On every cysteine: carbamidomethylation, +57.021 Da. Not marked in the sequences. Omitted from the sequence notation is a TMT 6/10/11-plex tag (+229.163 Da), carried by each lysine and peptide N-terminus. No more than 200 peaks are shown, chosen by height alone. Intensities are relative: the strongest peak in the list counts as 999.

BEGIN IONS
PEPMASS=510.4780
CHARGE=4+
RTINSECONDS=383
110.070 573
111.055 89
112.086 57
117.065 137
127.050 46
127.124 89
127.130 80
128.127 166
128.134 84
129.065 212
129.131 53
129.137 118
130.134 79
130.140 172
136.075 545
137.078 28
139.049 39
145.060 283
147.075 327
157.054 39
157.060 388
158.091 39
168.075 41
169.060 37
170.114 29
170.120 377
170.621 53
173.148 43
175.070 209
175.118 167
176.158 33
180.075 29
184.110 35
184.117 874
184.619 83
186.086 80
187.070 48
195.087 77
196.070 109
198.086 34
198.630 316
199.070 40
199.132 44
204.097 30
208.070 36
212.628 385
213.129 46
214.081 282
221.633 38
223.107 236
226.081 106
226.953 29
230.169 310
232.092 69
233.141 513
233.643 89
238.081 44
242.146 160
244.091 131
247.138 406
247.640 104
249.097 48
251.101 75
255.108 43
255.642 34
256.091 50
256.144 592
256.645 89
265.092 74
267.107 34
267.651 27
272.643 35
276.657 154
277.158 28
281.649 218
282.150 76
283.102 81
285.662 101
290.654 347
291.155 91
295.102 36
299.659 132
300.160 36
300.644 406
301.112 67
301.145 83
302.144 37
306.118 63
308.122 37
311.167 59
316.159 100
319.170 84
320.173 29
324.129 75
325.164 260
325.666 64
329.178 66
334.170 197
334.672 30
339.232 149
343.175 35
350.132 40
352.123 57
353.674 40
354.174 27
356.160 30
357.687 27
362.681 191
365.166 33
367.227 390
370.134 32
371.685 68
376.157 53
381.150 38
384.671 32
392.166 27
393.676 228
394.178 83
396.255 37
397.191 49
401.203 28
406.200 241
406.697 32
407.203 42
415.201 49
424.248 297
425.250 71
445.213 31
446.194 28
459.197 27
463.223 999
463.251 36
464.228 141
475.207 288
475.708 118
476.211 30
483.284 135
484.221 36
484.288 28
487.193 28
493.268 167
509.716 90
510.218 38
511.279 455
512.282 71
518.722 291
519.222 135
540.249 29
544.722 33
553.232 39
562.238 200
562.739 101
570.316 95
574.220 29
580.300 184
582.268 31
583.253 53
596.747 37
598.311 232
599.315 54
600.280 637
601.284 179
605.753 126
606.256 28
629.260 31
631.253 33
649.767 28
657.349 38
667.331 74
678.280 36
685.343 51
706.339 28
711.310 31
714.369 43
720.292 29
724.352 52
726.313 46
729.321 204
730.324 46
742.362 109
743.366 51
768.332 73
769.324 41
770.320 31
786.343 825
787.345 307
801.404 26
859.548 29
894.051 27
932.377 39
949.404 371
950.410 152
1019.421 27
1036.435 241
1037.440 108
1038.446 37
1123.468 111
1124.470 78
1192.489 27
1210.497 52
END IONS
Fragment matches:
175.118 → y1 +R
319.170 → y3 +GS
406.200 → y4 +S
463.223 → y5 +G
600.280 → y6 +H
300.644 → y6^2
729.321 → y7 +Q(+0.98)
365.166 → y7^2
786.343 → y8 +G
393.676 → y8^2
949.404 → y9 +Y
475.207 → y9^2
1036.435 → y10 +S
518.722 → y10^2
1123.468 → y11 +S
562.238 → y11^2
1210.497 → y12 +S
605.753 → y12^2
367.227 → b1 +H
184.117 → b1^2
424.248 → b2 +G
212.628 → b2^2
256.144 → b3^2 +S
598.311 → b4 +S
299.659 → b4^2
685.343 → b5 +S
343.175 → b5^2
742.362 → b6 +G
371.685 → b6^2
415.201 → b7^2 +S
158.091 → y1-NH3
302.144 → y3-NH3
445.213 → y5-H2O
446.194 → y5-NH3
223.107 → y5-H2O^2
582.268 → y6-H2O
583.253 → y6-NH3
711.310 → y7-H2O
356.160 → y7-H2O^2
768.332 → y8-H2O
769.324 → y8-NH3
384.671 → y8-H2O^2
932.377 → y9-NH3
553.232 → y11-H2O^2
1192.489 → y12-H2O
596.747 → y12-H2O^2
493.268 → b3-H2O
247.138 → b3-H2O^2
580.300 → b4-H2O
290.654 → b4-H2O^2
667.331 → b5-H2O
334.170 → b5-H2O^2
724.352 → b6-H2O
362.681 → b6-H2O^2
339.232 → a1
396.255 → a2
483.284 → a3
570.316 → a4
657.349 → a5
714.369 → a6
117.065 → int(GS-CO)
127.050 → int(GS-H2O)
145.060 → int(GS)
147.075 → int(SS-CO)
157.060 → int(SS-H2O)
175.070 → int(SS)
187.070 → int(GQ(+0.98))
195.087 → int(HG)
214.081 → int(GSS-H2O)
232.092 → int(GSS)
251.101 → int(SY)
267.107 → int(Q(+0.98)H)
308.122 → int(SYG)
324.129 → int(GQ(+0.98)H)
350.132 → int(YGQ(+0.98))
381.150 → int(GQ(+0.98)HG)
487.193 → int(YGQ(+0.98)H)
110.070 → imm(H)
112.086 → imm(R-NH3)
136.075 → imm(Y)
230.169 → tag ion
127.124 → reporter ion
127.130 → reporter ion
128.127 → reporter ion
128.134 → reporter ion
129.131 → reporter ion
129.137 → reporter ion
130.134 → reporter ion
130.140 → reporter ion
137.078 → imm(Y) 13C
184.619 → b1^2 13C
213.129 → b2^2 13C
247.640 → b3-H2O^2 13C
256.645 → b3^2 13C
291.155 → b4-H2O^2 13C
300.160 → b4^2 13C
301.145 → y6^2 13C
320.173 → y3 13C
334.672 → b5-H2O^2 13C
394.178 → y8^2 13C
407.203 → y4 13C
425.250 → b2 13C
464.228 → y5 13C
475.708 → y9^2 13C
476.211 → y9^2 13C2
484.288 → a3 13C
519.222 → y10^2 13C
562.739 → y11^2 13C
599.315 → b4 13C
601.284 → y6 13C
606.256 → y12^2 13C
730.324 → y7 13C
743.366 → b6 13C
770.320 → y8-NH3 13C
787.345 → y8 13C
950.410 → y9 13C
1037.440 → y10 13C
1038.446 → y10 13C2
1124.470 → y11 13C
Match: HGSSSGSSSSYGQ(+0.98)HGSGSR
Certainty: secure, 99%
PTMs: deamidation on Q13 | Precursor error: -5.4 ppm | Explained intensity: 75% | Precursor neutral mass: 2037.883 Da

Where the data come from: The enzyme used for digestion was trypsin. The method of fragmentation was HCD.